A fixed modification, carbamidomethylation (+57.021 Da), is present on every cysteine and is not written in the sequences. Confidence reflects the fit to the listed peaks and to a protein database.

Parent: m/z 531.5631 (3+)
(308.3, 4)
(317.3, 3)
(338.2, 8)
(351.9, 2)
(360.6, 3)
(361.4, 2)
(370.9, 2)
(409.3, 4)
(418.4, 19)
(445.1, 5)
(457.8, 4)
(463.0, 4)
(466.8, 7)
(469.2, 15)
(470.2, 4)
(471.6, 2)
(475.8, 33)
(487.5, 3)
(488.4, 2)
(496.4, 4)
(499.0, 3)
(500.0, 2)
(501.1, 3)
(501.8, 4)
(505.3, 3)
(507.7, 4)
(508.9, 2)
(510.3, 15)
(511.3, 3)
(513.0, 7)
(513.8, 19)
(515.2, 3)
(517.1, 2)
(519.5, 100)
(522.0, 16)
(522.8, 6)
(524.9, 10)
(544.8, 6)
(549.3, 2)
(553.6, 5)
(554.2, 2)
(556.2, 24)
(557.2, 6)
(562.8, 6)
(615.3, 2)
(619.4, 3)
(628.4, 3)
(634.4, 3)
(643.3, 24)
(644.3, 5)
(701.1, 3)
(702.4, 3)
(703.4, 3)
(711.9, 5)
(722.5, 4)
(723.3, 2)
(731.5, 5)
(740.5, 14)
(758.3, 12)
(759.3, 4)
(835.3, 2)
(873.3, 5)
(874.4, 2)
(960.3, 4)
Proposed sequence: IGHHSTSDDSSMYR
Confidence: 99%
Mods: none
Formula: C64H97N21O25S
Error: -0.7 ppm
Bonds covered: 9 of 13
Order not shown by the fragments: H3-T6, Y13-R14
Annotation: 338.2 [y2]; 469.2 [y3]; 556.2 [y4]; 643.3 [y5]; 758.3 [y6]; 873.3 [y7]; 960.3 [y8]; 711.9 [y12(2+)]; 740.5 [y13(2+)]; 835.3 [b8]; 418.4 [b8(2+)]; 475.8 [b9(2+)]; 519.5 [b10(2+)]; 615.3 [b6-H2O]; 510.3 [b10-H2O(2+)]; 470.2 [y3 M+1]; 557.2 [y4 M+1]; 644.3 [y5 M+1]; 759.3 [y6 M+1]; 874.4 [y7 M+1]

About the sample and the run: Organism: Magallana gigas. Sample conditions: material: gill mitochondria; extract: phosphoprotein-enriched mitochondrial proteins. Proteolysis: trypsin. How were the ions fragmented? By CID. Fragment masses are of low resolution, good to about 0.5 m/z.